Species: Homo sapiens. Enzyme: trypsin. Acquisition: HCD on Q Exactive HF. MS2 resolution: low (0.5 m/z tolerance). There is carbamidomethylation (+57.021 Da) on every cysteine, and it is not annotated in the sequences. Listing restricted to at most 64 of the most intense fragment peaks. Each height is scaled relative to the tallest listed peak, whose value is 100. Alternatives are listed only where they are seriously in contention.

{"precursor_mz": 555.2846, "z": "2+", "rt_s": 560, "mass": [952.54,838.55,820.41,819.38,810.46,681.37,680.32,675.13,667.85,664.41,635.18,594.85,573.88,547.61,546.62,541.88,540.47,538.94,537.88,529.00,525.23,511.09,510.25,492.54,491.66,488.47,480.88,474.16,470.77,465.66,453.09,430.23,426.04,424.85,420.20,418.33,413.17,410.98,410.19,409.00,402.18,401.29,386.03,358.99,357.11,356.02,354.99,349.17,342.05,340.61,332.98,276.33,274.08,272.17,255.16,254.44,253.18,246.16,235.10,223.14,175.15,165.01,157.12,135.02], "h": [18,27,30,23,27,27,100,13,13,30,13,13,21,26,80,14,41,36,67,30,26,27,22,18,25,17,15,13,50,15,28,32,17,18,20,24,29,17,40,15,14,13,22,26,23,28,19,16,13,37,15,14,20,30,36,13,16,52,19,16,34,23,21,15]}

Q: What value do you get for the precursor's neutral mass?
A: 1108.555 Da, from (m/z − 1.00728) × 2.

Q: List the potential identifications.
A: CLRPHSSPR
Assignment confidence: near certain
Could also be: none in contention

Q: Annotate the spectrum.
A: {"y1": 175.15, "y2": 272.17, "y6": 680.32, "y6^2": 340.61, "b2": 274.08, "b3": 430.23, "b5": 664.41, "b7": 838.55, "y1-H2O": 157.12, "y7-NH3": 819.38, "b3-NH3": 413.17, "b4-NH3": 510.25, "b7-H2O": 820.41, "a2": 246.16, "a3": 402.18, "y2-NH3 or b4-H2O^2": 255.16, "p-H2O^2": 546.62, "y6 iso1": 681.37}

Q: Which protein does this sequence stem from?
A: Arf-GAP with coiled-coil, ANK repeat and PH domain-containing protein 3 (ACAP3, Q96P50), residues 538 to 546.

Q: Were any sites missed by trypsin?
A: Missed cleavages: none.

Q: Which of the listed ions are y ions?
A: y1, y2 and y6.